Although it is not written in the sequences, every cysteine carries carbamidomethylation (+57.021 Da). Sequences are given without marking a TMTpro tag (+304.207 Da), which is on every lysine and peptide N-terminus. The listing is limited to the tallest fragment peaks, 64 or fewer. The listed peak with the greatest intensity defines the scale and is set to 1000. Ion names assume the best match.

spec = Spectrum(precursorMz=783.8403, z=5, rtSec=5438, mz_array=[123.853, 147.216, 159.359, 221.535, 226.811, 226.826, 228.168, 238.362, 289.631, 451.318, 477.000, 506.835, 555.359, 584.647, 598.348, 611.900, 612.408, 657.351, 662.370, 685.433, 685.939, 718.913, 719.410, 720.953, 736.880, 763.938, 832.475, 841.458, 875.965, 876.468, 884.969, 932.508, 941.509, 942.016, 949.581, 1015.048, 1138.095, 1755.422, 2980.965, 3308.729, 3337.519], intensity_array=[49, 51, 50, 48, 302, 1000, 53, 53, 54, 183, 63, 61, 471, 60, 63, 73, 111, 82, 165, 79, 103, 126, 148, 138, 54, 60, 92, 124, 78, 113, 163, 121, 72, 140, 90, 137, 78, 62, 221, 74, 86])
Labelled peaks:
451.318  y1
506.835  y3^2+
555.359  y4^2+
611.900  y5^2+
685.433  y6^2+
720.953  y7^2+
662.370  b6^2+
718.913  b7^2+
841.458  b9^2+
884.969  b10^2+
941.509  b11^2+
1015.048  b12^2+
875.965  b10-H2O^2+
932.508  b11-H2O^2+
685.939  y6^2+ isotope
719.410  b7^2+ isotope
876.468  b10-H2O^2+ isotope
942.016  b11^2+ isotope
Suggested sequence: QAEEKEINMSLFMDSLAFLPEKK, firm, 99%
Modified residues: only the fixed ones
Chemical formula: C152[13C]28H292N32[15N]8O50S2
Intensity explained: 47%
Cleavages seen: 12 of 22
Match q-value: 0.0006
Protein match: Uncharacterized protein (Bd2737, Q6MJN5)
Species: Bdellovibrio bacteriovorus
Order not shown by the fragments: Q1-E6, N8-M9, M13-L16, E21-K22

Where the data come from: Sample species: Bdellovibrio bacteriovorus HD100. Experimental condition: strain: HD100 and K-12 MG1655; material: cell pellet; genotype: wild type; medium: Ca/HEPES buffer. Proteins were proteolysed with trypsin. Spectrometer: Orbitrap Fusion Lumos.